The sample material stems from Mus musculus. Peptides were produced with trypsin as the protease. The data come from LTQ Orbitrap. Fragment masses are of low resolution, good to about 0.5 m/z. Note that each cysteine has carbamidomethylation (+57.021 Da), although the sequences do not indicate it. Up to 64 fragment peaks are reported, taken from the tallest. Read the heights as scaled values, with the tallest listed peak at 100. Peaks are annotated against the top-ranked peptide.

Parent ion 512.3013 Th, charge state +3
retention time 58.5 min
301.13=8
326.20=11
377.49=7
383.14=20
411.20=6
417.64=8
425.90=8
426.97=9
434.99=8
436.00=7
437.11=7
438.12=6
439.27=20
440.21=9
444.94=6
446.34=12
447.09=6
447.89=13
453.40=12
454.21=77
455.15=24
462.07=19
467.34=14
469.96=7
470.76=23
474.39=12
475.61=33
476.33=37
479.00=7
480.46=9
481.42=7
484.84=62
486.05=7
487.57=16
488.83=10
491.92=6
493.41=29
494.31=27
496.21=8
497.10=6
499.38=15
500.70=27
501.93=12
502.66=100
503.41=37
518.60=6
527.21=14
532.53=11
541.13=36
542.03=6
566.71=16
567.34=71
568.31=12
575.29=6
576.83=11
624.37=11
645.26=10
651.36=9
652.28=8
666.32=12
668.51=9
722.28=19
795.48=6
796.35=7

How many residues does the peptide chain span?
It contains 13 residues.

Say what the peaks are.
383.14: y3 +AMR(+6); 454.21: y4 +A; 567.34: y5 +L; 666.32: y6 +V; 668.51: b5; 484.84: b8^2 +SNV; 541.13: b9^2 +L; 576.83: b10^2 +A; 651.36: b5-NH3; 455.15: y4+i; 568.31: y5+i

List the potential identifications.
K(+6)R(+6)EELSNVLAAMR(+6) (confident)

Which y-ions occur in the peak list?
y3, y4, y5 and y6.

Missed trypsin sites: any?
None.